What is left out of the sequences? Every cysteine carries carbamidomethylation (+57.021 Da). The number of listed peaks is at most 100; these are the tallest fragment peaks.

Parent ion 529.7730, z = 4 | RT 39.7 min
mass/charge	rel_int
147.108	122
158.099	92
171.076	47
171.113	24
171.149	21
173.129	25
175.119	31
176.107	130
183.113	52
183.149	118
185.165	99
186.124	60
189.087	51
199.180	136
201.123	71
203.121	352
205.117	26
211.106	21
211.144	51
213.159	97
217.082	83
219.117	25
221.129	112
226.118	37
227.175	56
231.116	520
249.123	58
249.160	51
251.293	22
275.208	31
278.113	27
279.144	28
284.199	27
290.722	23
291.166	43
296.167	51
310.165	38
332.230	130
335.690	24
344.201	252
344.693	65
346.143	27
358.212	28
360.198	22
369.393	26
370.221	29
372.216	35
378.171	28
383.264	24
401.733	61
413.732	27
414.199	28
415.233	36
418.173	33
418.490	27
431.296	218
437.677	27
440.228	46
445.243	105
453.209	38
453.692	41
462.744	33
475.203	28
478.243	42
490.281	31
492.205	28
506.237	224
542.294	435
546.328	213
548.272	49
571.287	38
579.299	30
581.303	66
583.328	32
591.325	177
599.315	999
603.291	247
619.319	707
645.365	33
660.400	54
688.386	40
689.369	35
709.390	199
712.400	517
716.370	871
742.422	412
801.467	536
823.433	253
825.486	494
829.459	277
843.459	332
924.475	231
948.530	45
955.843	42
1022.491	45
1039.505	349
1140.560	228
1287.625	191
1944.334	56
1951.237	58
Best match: IYRGEPIFTDTNYDVGKK
Probability correct: 0.99
Other possibilities: none
Mods: none
Calculated mass: 2115.0637 Da
Bond coverage: 13 of 17
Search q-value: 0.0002
Observed mass: 2115.063 Da
Assigned peaks: b_6 at 716.370, b_5 at 619.319, a_7 at 801.467, y_9 at 1039.505, b_7 at 829.459, y_7 at 823.433, y_8 at 924.475, y_10 at 1140.560, int(YRGE) at 506.237, y_4 at 431.296, y_5 at 546.328, y_6 at 709.390, y_11 at 1287.625, a_5 at 591.325, y_3 at 332.230, a_2 at 249.160, int(RGEP) at 440.228, y_9-NH3 at 1022.491, b_5^2+ at 310.165, b_7^2+ at 415.233, y_8^2+ at 462.744, y_2 at 275.208, b_4 at 490.281, int(PIF) at 358.212

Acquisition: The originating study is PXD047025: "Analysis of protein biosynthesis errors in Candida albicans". Source organism: Candida albicans. Sample conditions: strain: T0; genotype: wild type; material: cells; medium: YPD; time: exponential phase (OD 1.0-1.5). Digestion protease: trypsin. MS instrument: Q Exactive.